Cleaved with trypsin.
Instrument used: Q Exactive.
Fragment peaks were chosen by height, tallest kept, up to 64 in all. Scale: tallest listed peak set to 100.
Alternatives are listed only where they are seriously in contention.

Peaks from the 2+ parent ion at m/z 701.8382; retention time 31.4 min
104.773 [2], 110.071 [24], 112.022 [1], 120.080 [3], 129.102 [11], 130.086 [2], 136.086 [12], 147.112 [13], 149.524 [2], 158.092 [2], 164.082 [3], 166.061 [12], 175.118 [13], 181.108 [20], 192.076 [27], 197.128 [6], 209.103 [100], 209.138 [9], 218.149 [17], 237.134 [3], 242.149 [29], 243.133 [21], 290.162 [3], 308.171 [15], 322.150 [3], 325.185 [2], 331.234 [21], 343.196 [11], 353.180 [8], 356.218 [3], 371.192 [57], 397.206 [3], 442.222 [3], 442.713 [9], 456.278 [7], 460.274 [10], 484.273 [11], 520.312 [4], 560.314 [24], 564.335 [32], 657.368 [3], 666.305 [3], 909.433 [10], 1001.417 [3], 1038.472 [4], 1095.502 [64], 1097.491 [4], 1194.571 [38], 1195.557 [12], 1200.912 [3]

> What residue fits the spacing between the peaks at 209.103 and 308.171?
A residue mass of 99.068, that of valine (V), matches the observed gap of 99.068.

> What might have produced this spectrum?
  AHVGEFSDAQSVR: 0.99

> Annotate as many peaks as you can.
immonium H (110.071), immonium F (120.080), y1-NH3 (158.092), y1 (175.118), a2 (181.108), b2 (209.103), HV-CO internal (209.138), HV internal (237.134), b3-H2O (290.162), b3 (308.171), y5 (560.314), y8 (909.433), y9 (1038.472), y10 (1095.502), y11 (1194.571)

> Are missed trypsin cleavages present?
Missed sites: 0.

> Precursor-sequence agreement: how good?
Theoretical m/z 701.8391; mass error -1.3 ppm.